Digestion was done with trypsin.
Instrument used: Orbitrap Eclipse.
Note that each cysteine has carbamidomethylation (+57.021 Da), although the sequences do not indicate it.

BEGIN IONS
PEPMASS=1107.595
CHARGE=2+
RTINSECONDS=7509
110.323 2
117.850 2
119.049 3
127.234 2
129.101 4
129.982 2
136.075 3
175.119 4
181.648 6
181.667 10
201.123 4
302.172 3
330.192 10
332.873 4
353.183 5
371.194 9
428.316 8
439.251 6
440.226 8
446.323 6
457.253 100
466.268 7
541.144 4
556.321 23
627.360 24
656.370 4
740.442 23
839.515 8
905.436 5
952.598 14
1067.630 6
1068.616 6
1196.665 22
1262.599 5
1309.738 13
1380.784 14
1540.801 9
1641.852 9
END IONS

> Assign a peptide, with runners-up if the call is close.
SLSTLATCAIEDLVIAVPQGR [99%]

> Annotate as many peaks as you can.
175.12 is y1+; 457.25 is y4+; 556.32 is y5+; 627.36 is y6+; 740.44 is y7+; 839.52 is y8+; 952.60 is y9+; 1067.63 is y10+; 1196.67 is y11+; 1309.74 is y12+; 1380.78 is y13+; 1540.80 is y14+; 1641.85 is y15+; 201.12 is b2+; 905.44 is b9+; 1262.60 is b12+; 440.23 is y4-NH3+; 371.19 is b4-H2O+; 656.37 is b7-H2O+; 302.17 is int. LST

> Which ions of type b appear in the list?
b2, b9 and b12.

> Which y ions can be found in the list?
y1, y4, y5, y6, y7, y8, y9, y10, y11, y12, y13, y14 and y15.

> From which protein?
Putative L-lactate dehydrogenase (lldD, P9WND5), residues 135 to 155.